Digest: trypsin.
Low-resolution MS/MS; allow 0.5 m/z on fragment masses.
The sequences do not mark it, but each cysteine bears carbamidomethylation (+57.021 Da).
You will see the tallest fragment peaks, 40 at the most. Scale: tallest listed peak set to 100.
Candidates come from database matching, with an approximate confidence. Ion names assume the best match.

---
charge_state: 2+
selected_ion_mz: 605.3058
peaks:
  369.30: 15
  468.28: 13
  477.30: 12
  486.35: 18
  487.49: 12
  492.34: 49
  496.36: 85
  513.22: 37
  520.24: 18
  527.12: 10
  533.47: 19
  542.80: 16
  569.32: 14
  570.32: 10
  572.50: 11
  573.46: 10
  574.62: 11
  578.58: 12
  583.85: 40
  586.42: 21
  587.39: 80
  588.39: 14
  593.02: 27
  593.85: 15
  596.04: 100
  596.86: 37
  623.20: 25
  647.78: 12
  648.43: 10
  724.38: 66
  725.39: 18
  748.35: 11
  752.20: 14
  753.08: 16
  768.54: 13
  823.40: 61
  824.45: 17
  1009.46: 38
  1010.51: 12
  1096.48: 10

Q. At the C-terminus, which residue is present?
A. K, that is, lysine.

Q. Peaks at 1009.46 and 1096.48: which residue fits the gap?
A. It works out to 87.02, which fits serine (S) (residue mass 87.03).

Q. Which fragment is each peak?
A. 492.34 y_4, 623.20 y_5 +M, 724.38 y_6 +T, 823.40 y_7 +V, 1009.46 y_9 +SV, 1096.48 y_10 +S, 486.35 b_5, 587.39 b_6 +T, 369.30 b_4-H2O, 468.28 b_5-H2O, 569.32 b_6-H2O, 596.04 prec-H2O²⁺, 588.39 b_6 isotope, 725.39 y_6 isotope, 824.45 y_7 isotope, 1010.51 y_9 isotope

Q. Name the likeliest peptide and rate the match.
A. ISSVVTMEDTK 99%

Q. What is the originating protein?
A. Ran-GTPase activating protein 1 C-terminal domain-containing protein (A0A8W8LFC7), residues 455 to 465 (other genes whose proteins hold it: 2).